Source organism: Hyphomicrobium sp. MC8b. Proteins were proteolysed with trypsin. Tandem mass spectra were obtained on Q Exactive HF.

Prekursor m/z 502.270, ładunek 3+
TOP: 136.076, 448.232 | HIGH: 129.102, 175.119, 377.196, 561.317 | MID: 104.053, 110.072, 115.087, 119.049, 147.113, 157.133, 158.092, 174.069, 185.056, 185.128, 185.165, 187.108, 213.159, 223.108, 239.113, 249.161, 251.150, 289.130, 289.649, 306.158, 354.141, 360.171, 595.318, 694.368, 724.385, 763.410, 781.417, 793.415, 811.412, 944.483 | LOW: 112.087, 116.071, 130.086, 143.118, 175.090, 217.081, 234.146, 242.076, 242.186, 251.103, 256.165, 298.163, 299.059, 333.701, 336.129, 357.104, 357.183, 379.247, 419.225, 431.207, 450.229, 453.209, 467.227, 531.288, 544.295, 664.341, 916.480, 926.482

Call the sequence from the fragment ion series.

The uncharged mass of the precursor at m/z 502.270 (3+) is 1503.788 Da.

y ladder, starting at 19.018 for water plus a proton, read from the C-terminus:
y1 175.119: +156.101 = R
y2 306.158: +131.039 = M
y3 377.196: +71.038 = A
y4 448.232: +71.036 = A
y5 561.317: +113.085 = L/I
y6 724.385: +163.068 = Y
y7 811.412: +87.027 = S
From: last y ion; to: whole peptide (MH+); difference: 693.38 = residues not identified by this step

With a proton (1.007) as the starting point, the b ladder from the N-terminus reads:
b2 242.186: +241.179 = a mass that would fit K + L/I
b3 379.247: +137.061 = H
b5 595.318: +216.071 = a mass that would fit D + T, or E + S
b? 781.417: +186.099 = a mass that would fit W, or S + V
b? 944.483: +163.066 = Y

From b 595.318, y 811.412 and the neutral mass: 99.07 = V

What the steps support is [gap 241.179]H[gap 216.071]VSYLAAMR; they leave the rest open. Each L may be isoleucine.

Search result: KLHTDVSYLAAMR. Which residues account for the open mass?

KL weighs 241.179, for the gap of 241.179.
TD weighs 216.075, for the gap of 216.071.
Whole peptide: calculated 1503.787 Da, measured 1503.788.

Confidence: firm
Peak annotations:
- 175.119: y1 +R
- 306.158: y2 +M
- 377.196: y3 +A
- 448.232: y4 +A
- 561.317: y5 +L
- 724.385: y6 +Y
- 811.412: y7 +S
- 242.186: b2 +KL
- 379.247: b3 +H
- 595.318: b5 +TD
- 298.163: b5^2+
- 781.417: b7 +VS
- 944.483: b8 +Y
- 158.092: y1-NH3
- 289.130: y2-NH3
- 360.171: y3-NH3
- 431.207: y4-NH3
- 544.295: y5-NH3
- 289.649: b5-NH3^2+
- 763.410: b7-H2O
- 157.133: int(LA-CO)
- 185.128: int(LA)
- 187.108: int(VS)
- 217.081: int(TD)
- 223.108: int(SY-CO)
- 239.113: int(HT)
- 251.103: int(SY)
- 251.150: int(LH)
- 256.165: int(LAA)
- 336.129: int(HTD-H2O)
- 354.141: int(HTD)
- 419.225: int(YLAA)
- 453.209: int(HTDV)
- 467.227: int(LHTD)
- 104.053: imm(M)
- 110.072: imm(H)
- 112.087: imm(R-NH3)
- 136.076: imm(Y)